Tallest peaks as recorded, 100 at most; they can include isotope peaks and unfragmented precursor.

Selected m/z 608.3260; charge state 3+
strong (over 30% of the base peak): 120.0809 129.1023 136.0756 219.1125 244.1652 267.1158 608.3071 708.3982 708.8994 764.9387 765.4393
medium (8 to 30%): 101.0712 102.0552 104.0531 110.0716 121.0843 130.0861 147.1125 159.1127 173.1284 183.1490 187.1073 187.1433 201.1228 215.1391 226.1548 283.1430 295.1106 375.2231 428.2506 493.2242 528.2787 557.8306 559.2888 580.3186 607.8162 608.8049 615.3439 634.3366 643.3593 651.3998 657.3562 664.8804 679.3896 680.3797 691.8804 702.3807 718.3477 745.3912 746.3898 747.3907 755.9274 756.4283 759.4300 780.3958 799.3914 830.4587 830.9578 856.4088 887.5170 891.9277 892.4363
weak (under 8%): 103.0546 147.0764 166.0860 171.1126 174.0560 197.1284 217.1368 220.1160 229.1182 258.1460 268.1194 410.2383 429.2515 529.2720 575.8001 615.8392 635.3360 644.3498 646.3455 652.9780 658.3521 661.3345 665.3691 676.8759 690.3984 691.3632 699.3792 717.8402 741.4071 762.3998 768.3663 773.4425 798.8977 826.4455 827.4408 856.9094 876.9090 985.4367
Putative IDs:
1) YMLSVDNLKLRDVEK (confidence 99%)
Modifications: none
Mass error: -5.3 ppm
Explained intensity: 44%
Cleavages seen: 11 of 14
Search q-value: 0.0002
Protein: Dynamin-1 (DNM1, Q05193)
Organism: Homo sapiens
Precursor neutral mass: 1821.956 Da
Order not fixed by the main ion series: N7-L8, R11-D12, V13-E14
Interpreted peaks: 136.0756: Imm-Y, 764.9387: y13++, 267.1158: a2, 765.4393: y13++ isotope, 708.3982: y12++, 129.1023: y1-H2O, 708.8994: y12++ isotope, 295.1106: b2, 147.1125: y1, 830.4587: y14++, 580.3186: b10-H2O++, 830.9578: y14++ isotope, 130.0861: y1-NH3, 755.9274: y13-H2O++, 557.8306: y9++, 104.0531: Imm-M, 664.8804: y11++, 759.4300: y6, 756.4283: y13-H2O++ isotope, 615.3439: y10++, 887.5170: y7, 102.0552: Imm-E, 375.2231: y3, 646.3455: y5, 268.1194: a2 isotope, 699.3792: y12-H2O++, 258.1460: y2-H2O

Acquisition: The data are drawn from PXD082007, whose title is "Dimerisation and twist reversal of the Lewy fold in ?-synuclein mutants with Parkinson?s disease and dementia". Origin (species): Homo sapiens. Protein cleavage by trypsin. Frag. method: HCD.